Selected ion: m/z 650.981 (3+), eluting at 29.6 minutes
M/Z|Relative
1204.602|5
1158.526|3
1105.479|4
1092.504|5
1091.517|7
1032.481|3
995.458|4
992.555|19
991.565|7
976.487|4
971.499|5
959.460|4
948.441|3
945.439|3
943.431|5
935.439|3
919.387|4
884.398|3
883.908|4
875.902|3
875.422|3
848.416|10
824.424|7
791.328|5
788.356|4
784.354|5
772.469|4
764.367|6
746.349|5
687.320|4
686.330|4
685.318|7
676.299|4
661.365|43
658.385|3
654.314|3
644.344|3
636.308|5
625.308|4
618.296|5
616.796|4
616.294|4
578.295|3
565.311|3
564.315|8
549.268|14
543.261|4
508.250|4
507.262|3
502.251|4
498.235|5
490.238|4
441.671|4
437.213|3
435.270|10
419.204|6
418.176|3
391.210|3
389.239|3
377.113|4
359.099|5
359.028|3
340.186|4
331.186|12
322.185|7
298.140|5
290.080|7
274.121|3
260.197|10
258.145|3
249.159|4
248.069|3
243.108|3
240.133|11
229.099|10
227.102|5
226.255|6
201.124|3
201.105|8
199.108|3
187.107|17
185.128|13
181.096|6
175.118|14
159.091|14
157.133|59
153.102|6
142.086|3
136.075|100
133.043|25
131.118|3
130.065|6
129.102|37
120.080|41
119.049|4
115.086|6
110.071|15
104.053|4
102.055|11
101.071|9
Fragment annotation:
- 260.197: y2 +KL
- 389.239: y3 +E
- 549.268: y4 +C[Carbamidomethyl]
- 976.487: y7 +QWL
- 1091.517: y8 +D
- 1204.602: y9 +L
- 883.908: y13(2+)
- 185.128: b2 +AL
- 644.344: y5-H2O
- 959.460: y7-NH3
- 157.133: a2
- 101.071: imm(Q)
- 102.055: imm(E)
- 133.043: imm(C(cam))
- 159.091: imm(W)
Candidate: ALC[Carbamidomethyl]SEK[Carboxymethyl]LDQWLC[Carbamidomethyl]EKL, probability 70%
Observed mass: 1949.921 Da

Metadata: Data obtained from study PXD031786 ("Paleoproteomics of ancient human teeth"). This sample is of Homo sapiens origin. The proteins were cleaved with trypsin. What were the spectra measured on? Orbitrap Exploris 480.